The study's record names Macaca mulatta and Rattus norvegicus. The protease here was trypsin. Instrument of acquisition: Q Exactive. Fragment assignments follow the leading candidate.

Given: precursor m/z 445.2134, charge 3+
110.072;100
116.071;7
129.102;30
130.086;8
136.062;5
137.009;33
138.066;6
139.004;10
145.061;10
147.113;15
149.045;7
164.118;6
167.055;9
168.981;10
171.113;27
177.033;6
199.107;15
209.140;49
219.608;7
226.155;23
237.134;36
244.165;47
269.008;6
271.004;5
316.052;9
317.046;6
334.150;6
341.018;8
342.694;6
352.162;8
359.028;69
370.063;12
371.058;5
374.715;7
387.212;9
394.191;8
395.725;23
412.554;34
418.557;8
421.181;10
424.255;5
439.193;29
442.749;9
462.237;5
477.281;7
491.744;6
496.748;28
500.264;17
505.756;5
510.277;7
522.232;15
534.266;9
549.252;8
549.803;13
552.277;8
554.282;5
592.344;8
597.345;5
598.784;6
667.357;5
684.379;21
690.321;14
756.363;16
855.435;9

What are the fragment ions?
| m/z | ion |
|---|---|
| 110.072 | imm H |
| 209.140 | a2 |
| 244.165 | y2 |
| 237.134 | b2 |
| 412.554 | p-H3PO4+++ |
| 129.102 | y1-H2O |
| 439.193 | b4 |
| 496.748 | b9-H3PO4++ |
| 226.155 | y2-H2O |
| 684.379 | y6-H3PO4 |
| 500.264 | y9-H3PO4++ |
| 147.113 | y1 |
| 549.803 | y10-H3PO4++ |
| 421.181 | b4-H2O |
| 534.266 | b5-H2O |
| 442.749 | y8-H3PO4++ |
| 552.277 | b5 |
| 352.162 | b3 |
| 549.252 | y9++ |
| 130.086 | y1-NH3 |
| 334.150 | b3-H2O |
| 491.744 | y8++ |
| 342.694 | y6-H3PO4++ |
| 598.784 | y10++ |
| 597.345 | y5-H3PO4 |
| 462.237 | b8++ |

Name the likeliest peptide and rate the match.
HVDSLSQRS(+79.97)PK
Estimated probability: 99%

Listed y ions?
y1, y2, y8, y9 and y10.

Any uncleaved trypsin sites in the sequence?
1, on the C-terminal side of R8.

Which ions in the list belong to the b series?
b2, b3, b4, b5 and b8.

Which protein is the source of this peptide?
Septin 9 (SEPTIN9, A0A1D5RAF7, Macaca mulatta), residues 122 to 132; number of other genes with the same peptide: 2.